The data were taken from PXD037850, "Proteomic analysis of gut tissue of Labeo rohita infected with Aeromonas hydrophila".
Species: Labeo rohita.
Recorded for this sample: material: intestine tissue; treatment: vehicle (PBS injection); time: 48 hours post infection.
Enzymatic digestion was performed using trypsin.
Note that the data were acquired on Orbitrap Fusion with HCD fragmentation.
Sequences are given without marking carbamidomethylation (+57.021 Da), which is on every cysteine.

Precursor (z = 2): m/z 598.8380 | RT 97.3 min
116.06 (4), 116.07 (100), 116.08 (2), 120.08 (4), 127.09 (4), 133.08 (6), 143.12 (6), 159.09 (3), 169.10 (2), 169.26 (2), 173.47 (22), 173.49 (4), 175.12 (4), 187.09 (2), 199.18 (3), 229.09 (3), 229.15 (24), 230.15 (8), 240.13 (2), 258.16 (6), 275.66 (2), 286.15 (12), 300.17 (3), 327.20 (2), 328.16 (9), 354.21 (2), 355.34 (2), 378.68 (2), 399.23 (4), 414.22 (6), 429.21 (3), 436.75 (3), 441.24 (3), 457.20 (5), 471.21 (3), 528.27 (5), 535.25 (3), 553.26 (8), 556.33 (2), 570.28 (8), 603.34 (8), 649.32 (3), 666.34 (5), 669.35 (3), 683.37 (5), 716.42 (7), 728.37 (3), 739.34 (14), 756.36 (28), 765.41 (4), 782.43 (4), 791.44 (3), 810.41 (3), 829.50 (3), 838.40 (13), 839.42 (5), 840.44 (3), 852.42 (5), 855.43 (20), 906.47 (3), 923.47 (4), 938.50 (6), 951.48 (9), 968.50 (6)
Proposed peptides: {"VWLENNVLLP": "99%"}
Molecular formula: C57H89N13O15 | Theoretical neutral mass: 1195.6601 Da | Mass error: +1.1 ppm | Bonds covered: 7 of 9 | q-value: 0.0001 | Neutral mass: 1195.661 Da | Stretches of unproven order: V1-W2
Explained peaks:
- y(1), 116.07
- b(6), 756.36
- y(2), 229.15
- b(7), 855.43
- b(6)-NH3, 739.34
- b(7)-NH3, 838.40
- b(2), 286.15
- internal-NNV, 328.16
- b(8)-NH3, 951.48
- a(2), 258.16
- b(8), 968.50
- b(4), 528.27
- b(3), 399.23
- internal-NNVL, 441.24
- internal-LENN, 471.21
- internal-NN, 229.09
- W immonium, 159.09
- internal-WLE, 429.21
- internal-WL, 300.17
- internal-NVL, 327.20